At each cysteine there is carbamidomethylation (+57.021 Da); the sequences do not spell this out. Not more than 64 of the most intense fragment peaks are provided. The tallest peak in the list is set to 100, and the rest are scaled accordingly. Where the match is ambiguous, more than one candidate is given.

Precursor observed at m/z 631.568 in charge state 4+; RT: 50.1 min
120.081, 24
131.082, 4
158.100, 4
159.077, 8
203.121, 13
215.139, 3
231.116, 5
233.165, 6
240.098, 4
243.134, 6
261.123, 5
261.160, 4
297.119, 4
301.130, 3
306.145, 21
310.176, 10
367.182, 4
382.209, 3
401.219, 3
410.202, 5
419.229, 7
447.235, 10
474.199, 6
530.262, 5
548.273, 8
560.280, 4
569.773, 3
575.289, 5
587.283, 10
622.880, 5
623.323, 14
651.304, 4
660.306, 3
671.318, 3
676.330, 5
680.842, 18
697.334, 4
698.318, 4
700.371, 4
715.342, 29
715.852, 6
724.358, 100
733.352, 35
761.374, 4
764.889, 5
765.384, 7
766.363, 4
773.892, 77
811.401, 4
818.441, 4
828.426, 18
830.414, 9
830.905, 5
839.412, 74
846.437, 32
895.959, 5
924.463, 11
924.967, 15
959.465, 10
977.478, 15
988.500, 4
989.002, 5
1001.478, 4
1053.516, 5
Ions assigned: 120.08 is immonium F, 131.08 is a(2)+, 159.08 is b(2)+, 203.12 is int MV-CO, 215.14 is int LE-CO, 231.12 is int MV, 233.17 is int FL-CO, 243.13 is int LE, 261.16 is int FL, 301.13 is int HY, 306.15 is b(3)+, 310.18 is y(2)+, 382.21 is y(8)+++, 401.22 is b(4)-H2O+, 419.23 is b(4)+, 447.24 is y(3)+, 530.26 is b(5)-H2O+, 548.27 is b(5)+, 575.29 is y(4)+, 623.32 is y(9)++, 676.33 is b(6)+, 680.84 is y(10)++, 715.34 is b(7)-H2O+, 724.36 is y(11)++, 733.35 is b(7)+, 761.37 is y(5)+, 764.89 is y(12)-H2O++, 765.38 is y(12)-NH3++, 773.89 is y(12)++, 818.44 is a(8)+, 828.43 is b(8)-H2O+, 830.41 is y(13)-H2O++, 830.91 is y(13)-NH3++, 839.41 is y(13)++, 846.44 is b(8)+, 895.96 is y(14)++, 924.46 is y(15)++, 924.97 is y(15)++ iso1, 959.47 is b(9)-H2O+, 977.48 is b(9)+, 988.50 is y(16)++, 989.00 is y(16)++ iso1
Proposed sequence: TGFLEQGLMVSDTNRLWQHYK
P(correct): 99%
Mods: none | Chemical formula: C113H171N31O33S | Theoretical neutral mass: 2522.2376 Da | From protein: Cyclic nucleotide-gated channel alpha-3 (CNGA3, Q16281) | Taxon: Homo sapiens

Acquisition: This sample is of Homo sapiens origin. The sample was digested using trypsin. Acquired with HCD fragmentation.